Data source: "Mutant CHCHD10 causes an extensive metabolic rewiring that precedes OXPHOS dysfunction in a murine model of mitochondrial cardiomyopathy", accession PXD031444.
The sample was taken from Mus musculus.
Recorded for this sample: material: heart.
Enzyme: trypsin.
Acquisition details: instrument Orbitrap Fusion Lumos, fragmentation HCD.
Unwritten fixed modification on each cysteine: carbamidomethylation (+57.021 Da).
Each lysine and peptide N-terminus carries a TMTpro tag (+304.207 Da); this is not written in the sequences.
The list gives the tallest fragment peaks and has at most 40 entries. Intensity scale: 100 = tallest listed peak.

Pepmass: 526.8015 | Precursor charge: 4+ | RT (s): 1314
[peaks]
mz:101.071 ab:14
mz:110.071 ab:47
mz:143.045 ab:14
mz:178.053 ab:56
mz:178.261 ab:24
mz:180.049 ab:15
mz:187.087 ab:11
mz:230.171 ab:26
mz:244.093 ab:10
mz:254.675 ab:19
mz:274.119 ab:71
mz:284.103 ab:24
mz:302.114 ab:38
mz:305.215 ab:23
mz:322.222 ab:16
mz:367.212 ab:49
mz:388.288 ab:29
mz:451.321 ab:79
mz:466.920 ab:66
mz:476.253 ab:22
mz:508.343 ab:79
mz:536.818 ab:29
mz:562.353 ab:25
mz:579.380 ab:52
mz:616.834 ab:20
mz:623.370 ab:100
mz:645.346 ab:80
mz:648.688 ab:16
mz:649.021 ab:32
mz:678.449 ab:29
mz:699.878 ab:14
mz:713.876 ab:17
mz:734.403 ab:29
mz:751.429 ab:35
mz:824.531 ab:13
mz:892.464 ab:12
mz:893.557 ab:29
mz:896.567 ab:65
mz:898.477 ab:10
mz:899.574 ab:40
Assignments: 101.071 -> imm(Q); 110.071 -> imm(H); 305.215 -> tag ion; 451.321 -> y_1; 476.253 -> b_7+++; 536.818 -> b_4++; 562.353 -> y_2-NH3; 579.380 -> y_2; 616.834 -> b_5++; 645.346 -> b_6++; 678.449 -> y_3; 713.876 -> b_7++
Peptide call: GKYDCGHVQK, almost certain, 99%
Molecular formula: C74[13C]21H153N19[15N]6O25S
Error: +2.5 ppm
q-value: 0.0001
Measured neutral mass: 2103.177 Da
Residues the ladder does not order: G1-D4